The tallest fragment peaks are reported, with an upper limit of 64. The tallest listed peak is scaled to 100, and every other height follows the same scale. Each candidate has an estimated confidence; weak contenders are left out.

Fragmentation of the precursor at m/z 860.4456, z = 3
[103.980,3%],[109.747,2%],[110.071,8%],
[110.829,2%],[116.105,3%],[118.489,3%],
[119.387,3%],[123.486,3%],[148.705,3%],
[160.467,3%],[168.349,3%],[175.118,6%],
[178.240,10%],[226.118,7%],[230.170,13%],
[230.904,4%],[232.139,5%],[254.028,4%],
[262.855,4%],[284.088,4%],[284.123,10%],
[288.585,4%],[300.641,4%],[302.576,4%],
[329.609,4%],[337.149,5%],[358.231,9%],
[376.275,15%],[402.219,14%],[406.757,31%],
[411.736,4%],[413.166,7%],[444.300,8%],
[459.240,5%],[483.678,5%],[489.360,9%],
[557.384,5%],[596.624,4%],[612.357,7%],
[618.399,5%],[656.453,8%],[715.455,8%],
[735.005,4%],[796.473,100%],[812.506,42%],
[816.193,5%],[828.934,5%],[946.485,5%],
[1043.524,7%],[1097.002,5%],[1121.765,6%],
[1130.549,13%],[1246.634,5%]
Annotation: 812.506 y5; 406.757 y5(2+); 376.275 y1; 402.219 b2; 230.170 intact tag; 1130.549 b10; 284.123 PGE internal; 489.360 y2; 358.231 y4(2+); 715.455 y4; 413.166 PGEE internal; 612.357 b4; 1043.524 b9; 618.399 y3
Proposed peptide: [TMT6plex]-GDPLASGSESPGEEPQPPELK[TMT6plex]
Estimated confidence: 90%
Modified residues: a TMT 6/10/11-plex tag on the N-terminus and a TMT 6/10/11-plex tag on K21 | Formula: C106[13C]8H181N25[15N]2O40 | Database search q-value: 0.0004 | Organism: Felis catus | Neutral mass: 2578.315 Da

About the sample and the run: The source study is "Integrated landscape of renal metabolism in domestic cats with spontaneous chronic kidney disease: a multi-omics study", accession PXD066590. Source species: Felis catus. The sample: material: kidney cortex. Proteolysis was carried out with trypsin. The instrument was Orbitrap Fusion Lumos.